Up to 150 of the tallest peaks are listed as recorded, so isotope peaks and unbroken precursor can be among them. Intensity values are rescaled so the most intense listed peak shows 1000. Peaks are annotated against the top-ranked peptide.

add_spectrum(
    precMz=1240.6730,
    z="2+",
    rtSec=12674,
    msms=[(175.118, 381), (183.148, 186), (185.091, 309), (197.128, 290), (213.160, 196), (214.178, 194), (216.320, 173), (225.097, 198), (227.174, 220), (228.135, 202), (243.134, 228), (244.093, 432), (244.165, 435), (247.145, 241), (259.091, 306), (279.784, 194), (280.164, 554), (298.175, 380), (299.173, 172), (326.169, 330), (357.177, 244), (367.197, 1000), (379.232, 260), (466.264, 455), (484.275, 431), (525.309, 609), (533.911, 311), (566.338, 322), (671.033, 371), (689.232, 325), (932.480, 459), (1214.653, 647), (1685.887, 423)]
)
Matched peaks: 175.118 is y_1, 525.309 is y_5, 1214.653 is y_11, 185.091 is b_2, 298.175 is b_3, 484.275 is b_5, 280.164 is b_3-H2O, 367.197 is b_4-H2O, 466.264 is b_5-H2O, 197.128 is int. PV, 213.160 is int. VI, 227.174 is int. LI, 228.135 is int. NI, 243.134 is int. IE, 357.177 is int. NIE
Suggested sequence: SPLSVVIVDNIEGLIEYNPVGPR [very likely]
PTMs: none
Chemical formula: C112H182N28O35
Calculated monoisotopic mass: 2479.3322 Da
Bonds covered: 6 of 22
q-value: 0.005
Protein: Vesicle-fusing ATPase (G4VMW9)
Observed mass: 2479.331 Da
Stretches of unproven order: S1-P2, S4-V5, V6-E12, G13-N18, P19-P22

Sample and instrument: Species: Schistosoma mansoni. Sample details: material: male head; time: adult, 45 days after mouse infection; sex: male. Proteins were cut into peptides with trypsin.